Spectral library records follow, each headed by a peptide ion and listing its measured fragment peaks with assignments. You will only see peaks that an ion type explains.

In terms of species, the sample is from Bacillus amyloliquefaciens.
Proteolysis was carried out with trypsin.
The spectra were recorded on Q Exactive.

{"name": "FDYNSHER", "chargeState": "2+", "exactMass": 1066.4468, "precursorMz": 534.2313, "peaks": {"110.072": [34, "immonium H"], "120.081": [100, "immonium F"], "136.076": [62, "immonium Y"], "175.119": [25, "y1+"], "197.104": [4, "internal SH-CO"], "202.082": [13, "internal NS"], "225.098": [18, "internal SH"], "235.107": [14, "a2+"], "263.103": [19, "b2+"], "278.115": [4, "internal YN"], "304.163": [8, "y2+"], "321.650": [3, "y5++"], "403.183": [6, "y6++"], "441.223": [9, "y3+"], "460.697": [8, "y7++"], "528.253": [25, "y4+"], "625.268": [9, "y5-NH3+"], "642.296": [39, "y5+"], "788.333": [6, "y6-NH3+"], "805.358": [34, "y6+"], "903.359": [5, "y7-NH3+"], "920.386": [25, "y7+"]}}
Est. probability: 99%